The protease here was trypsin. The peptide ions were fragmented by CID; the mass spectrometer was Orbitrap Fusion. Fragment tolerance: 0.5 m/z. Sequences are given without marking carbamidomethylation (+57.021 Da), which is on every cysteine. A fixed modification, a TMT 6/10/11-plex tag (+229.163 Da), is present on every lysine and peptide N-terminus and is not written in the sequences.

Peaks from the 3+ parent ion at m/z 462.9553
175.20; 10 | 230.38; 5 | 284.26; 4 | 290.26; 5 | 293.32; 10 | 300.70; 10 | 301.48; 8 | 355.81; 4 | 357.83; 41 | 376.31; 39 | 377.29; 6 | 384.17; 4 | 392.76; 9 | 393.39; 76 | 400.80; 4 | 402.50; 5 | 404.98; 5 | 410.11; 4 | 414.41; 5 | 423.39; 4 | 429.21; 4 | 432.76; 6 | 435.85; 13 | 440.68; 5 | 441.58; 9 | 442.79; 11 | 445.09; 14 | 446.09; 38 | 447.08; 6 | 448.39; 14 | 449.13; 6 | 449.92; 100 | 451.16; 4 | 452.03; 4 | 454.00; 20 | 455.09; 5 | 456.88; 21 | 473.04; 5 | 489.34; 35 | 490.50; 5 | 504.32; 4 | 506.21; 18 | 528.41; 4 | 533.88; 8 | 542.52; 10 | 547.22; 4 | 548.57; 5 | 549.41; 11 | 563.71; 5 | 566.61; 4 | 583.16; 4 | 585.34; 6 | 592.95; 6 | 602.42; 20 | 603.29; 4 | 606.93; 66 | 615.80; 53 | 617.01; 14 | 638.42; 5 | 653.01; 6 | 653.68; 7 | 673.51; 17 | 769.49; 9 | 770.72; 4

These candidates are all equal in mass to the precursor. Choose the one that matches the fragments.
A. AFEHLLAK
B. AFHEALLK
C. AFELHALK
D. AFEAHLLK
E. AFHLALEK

Best fit: B
For the b and y ions, the match counts are 8 for A, 12 for B, 7 for C, 8 for D and 8 for E.

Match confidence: near certain
Fragment ions: 376.31 (y1 +K); 489.34 (y2 +L); 602.42 (y3 +L); 673.51 (y4 +A); 448.39 (b2 +AF); 585.34 (b3 +H); 293.32 (b3(2+)); 357.83 (b4(2+) +E); 393.39 (b5(2+) +A); 449.92 (b6(2+) +L); 506.21 (b7(2+) +L); 377.29 (y1 M+1); 490.50 (y2 M+1); 603.29 (y3 M+1)